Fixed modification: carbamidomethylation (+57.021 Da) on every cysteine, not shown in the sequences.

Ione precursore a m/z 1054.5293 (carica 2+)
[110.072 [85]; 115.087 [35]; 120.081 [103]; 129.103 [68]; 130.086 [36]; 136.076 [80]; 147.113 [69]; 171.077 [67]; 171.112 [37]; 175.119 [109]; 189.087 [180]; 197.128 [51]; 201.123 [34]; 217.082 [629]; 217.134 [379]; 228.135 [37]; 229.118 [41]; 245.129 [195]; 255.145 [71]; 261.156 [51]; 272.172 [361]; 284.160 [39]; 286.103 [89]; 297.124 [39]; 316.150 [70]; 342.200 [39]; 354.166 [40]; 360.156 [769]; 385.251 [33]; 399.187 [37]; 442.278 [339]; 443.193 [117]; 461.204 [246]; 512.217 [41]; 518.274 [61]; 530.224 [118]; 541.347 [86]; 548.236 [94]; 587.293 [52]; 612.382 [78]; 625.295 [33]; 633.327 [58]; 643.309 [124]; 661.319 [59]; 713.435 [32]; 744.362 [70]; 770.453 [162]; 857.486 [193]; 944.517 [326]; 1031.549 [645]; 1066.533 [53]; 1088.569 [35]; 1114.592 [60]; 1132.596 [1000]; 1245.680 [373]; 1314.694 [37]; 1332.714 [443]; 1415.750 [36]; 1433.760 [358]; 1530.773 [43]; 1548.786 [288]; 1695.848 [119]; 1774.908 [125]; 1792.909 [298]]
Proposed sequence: SEVPFDTSLTSSSGTAVGLPR (confidence 99%)
Molecular formula: C90H146N24O34; Matched intensity: 84%; Backbone bonds with an ion: 18 of 20; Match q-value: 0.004; Protein match: Inactive peptidyl-prolyl cis-trans isomerase shutdown-like (LOC118281005, A0A9R0E1A0); Position in protein: 140-160; Taxon: Spodoptera frugiperda; Stretches of unproven order: S1-E2, G18-L19
Marked peaks:
[110.072 [85] <?>; 115.087 [35] <?>; 120.081 [103] <F immonium>; 129.103 [68] <?>; 130.086 [36] <?>; 136.076 [80] <?>; 147.113 [69] <?>; 171.077 [67] <?>; 171.112 [37] <internal-AV>; 175.119 [109] <y1>; 189.087 [180] <a2>; 197.128 [51] <internal-VP>; 201.123 [34] <internal-SL>; 217.082 [629] <b2>; 217.134 [379] <internal-PF-28>; 228.135 [37] <internal-AVG>; 229.118 [41] <internal-EV>; 245.129 [195] <internal-PF>; 255.145 [71] <y2-17>; 261.156 [51] <?>; 272.172 [361] <y2>; 284.160 [39] <?>; 286.103 [89] <?>; 297.124 [39] <?>; 316.150 [70] <b3>; 342.200 [39] <?>; 354.166 [40] <?>; 360.156 [769] <internal-PFD>; 385.251 [33] <?>; 399.187 [37] <?>; 442.278 [339] <y4>; 443.193 [117] <?>; 461.204 [246] <internal-PFDT>; 512.217 [41] <?>; 518.274 [61] <?>; 530.224 [118] <?>; 541.347 [86] <y5>; 548.236 [94] <internal-PFDTS>; 587.293 [52] <?>; 612.382 [78] <y6>; 625.295 [33] <?>; 633.327 [58] <?>; 643.309 [124] <?>; 661.319 [59] <internal-PFDTSL>; 713.435 [32] <y7>; 744.362 [70] <?>; 770.453 [162] <y8>; 857.486 [193] <y9>; 944.517 [326] <y10>; 1031.549 [645] <y11>; 1066.533 [53] <?>; 1088.569 [35] <?>; 1114.592 [60] <y12-18>; 1132.596 [1000] <y12>; 1245.680 [373] <y13>; 1314.694 [37] <y14-18>; 1332.714 [443] <y14>; 1415.750 [36] <y15-18>; 1433.760 [358] <y15>; 1530.773 [43] <y16-18>; 1548.786 [288] <y16>; 1695.848 [119] <y17>; 1774.908 [125] <y18-18>; 1792.909 [298] <y18>]

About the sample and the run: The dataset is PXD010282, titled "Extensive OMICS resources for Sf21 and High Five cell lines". Organisms in this study: Spodoptera frugiperda and Trichoplusia ni. Conditions of this sample: strain: Sf21; material: cells; extract: tryptic peptides, high pH reversed-phase prefractionated; method: MaxQuant Andromeda peak list, HCD FTMS. The protein sample was treated with trypsin for digestion. Processing: isotope clusters collapsed and converted to charge 1; other peaks left as measured.